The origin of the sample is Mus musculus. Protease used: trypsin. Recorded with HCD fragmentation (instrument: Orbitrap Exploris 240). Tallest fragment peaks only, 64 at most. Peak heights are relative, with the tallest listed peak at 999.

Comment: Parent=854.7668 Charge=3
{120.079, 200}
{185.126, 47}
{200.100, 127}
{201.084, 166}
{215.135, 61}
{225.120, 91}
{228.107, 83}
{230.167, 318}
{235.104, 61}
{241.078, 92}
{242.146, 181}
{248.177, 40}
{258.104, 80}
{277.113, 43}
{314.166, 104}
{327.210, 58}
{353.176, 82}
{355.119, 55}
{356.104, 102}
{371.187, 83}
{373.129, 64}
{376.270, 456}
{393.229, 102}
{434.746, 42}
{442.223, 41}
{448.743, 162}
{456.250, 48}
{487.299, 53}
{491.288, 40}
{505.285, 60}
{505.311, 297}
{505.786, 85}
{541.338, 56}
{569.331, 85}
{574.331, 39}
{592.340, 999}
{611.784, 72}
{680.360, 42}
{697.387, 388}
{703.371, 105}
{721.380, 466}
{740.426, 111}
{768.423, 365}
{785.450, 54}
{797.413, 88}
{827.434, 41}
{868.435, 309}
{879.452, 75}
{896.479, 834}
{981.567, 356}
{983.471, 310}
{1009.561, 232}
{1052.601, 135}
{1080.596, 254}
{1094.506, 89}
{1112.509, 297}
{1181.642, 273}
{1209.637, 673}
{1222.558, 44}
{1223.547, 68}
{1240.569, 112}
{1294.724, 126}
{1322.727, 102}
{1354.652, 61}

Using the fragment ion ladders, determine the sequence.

The precursor has m/z 854.7668 and charge 3+, which gives a neutral mass of 2561.279 Da.

Beginning at water plus a proton (19.018), read the y ions from the C-terminus:
y1 376.270: +357.252 = K(+229.16)
y2 505.311: +129.041 = E
y3 592.340: +87.029 = S
y4 721.380: +129.040 = E
y6 983.471: +262.091 = a gap consistent with D + F, or M + M
y7 1112.509: +129.038 = E
y8 1240.569: +128.060 = Q
What remains between the final y ion and the whole peptide (MH+)? 1321.72 = a gap, left open

For the b series, read from the N-terminus and start from a proton (1.007):
b? 327.210: +326.203 = a gap, left open
b? 456.250: +129.040 = E
b? 569.331: +113.081 = L/I
b? 697.387: +128.056 = Q
b? 768.423: +71.036 = A
b? 896.479: +128.056 = Q
b? 1009.561: +113.082 = L/I
b? 1080.596: +71.035 = A
b? 1209.637: +129.041 = E
b? 1322.727: +113.090 = L/I

What the steps support is <326.203>ELQAQLAELQE<262.091>ESEK(+229.16); they leave the rest open. Each L may be isoleucine.

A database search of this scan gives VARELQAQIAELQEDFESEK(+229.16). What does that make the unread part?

326.203: VAR, 326.207 by calculation
262.091: DF, 262.095 by calculation
Calculated mass 2561.318 Da; observed 2561.279 Da.

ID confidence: 99%
Fragment assignments: [(120.079, "immonium F"), (185.126, "internal IA"), (200.100, "internal QA"), (201.084, "internal AE"), (230.167, "whole tag"), (242.146, "internal LQ"), (258.104, "internal QE"), (277.113, "internal FE"), (314.166, "internal IAE"), (327.210, "b3"), (353.176, "internal ELQ-H2O"), (355.119, "internal QED-H2O"), (371.187, "internal ELQ"), (373.129, "internal QED"), (376.270, "y1"), (442.223, "internal ELQA"), (448.743, "b8(2+)"), (456.250, "b4"), (487.299, "y2-H2O"), (505.285, "b9(2+)"), (505.311, "y2"), (541.338, "a5"), (569.331, "b5"), (574.331, "y3-H2O"), (592.340, "y3"), (611.784, "y8-H2O(2+)"), (680.360, "b6-NH3"), (697.387, "b6"), (703.371, "y4-H2O"), (721.380, "y4"), (740.426, "a7"), (768.423, "b7"), (879.452, "b8-NH3"), (896.479, "b8"), (981.567, "a9"), (983.471, "y6"), (1009.561, "b9"), (1052.601, "a10"), (1080.596, "b10"), (1094.506, "y7-H2O"), (1112.509, "y7"), (1181.642, "a11"), (1209.637, "b11"), (1222.558, "y8-H2O"), (1223.547, "y8-NH3"), (1240.569, "y8"), (1294.724, "a12"), (1322.727, "b12")]